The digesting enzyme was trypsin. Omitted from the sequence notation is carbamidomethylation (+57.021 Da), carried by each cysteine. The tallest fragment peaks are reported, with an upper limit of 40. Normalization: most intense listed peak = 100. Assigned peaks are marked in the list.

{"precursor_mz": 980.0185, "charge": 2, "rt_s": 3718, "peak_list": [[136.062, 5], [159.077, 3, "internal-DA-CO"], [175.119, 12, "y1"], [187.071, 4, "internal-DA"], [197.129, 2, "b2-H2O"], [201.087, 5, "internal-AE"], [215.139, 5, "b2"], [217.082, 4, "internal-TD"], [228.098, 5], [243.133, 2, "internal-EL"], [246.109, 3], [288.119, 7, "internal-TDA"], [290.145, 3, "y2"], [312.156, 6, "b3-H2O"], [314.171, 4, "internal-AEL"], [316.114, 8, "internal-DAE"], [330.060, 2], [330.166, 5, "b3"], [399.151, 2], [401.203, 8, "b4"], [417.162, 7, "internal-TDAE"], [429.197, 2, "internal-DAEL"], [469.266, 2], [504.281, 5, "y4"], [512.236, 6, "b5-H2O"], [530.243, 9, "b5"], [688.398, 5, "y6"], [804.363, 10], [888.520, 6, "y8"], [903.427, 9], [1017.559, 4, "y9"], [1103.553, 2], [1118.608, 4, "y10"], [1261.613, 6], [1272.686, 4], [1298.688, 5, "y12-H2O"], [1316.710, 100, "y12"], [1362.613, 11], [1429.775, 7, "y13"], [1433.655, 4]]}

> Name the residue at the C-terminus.
Arginine (R)

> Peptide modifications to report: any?
No modifications to list.

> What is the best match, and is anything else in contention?
LTDAELPTTESLALTIDR
Certainty: 99%
Competing matches: -

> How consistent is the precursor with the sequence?
That is an error of +0.8 ppm, since the calculated m/z is 980.0177.

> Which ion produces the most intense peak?
m/z 1316.710: y12, the last 12 residues (PTTESLALTIDR), charge 1+.

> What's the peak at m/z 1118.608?
The signal at m/z 1118.608 corresponds to y10, namely the last 10 residues (TESLALTIDR), charge 1+.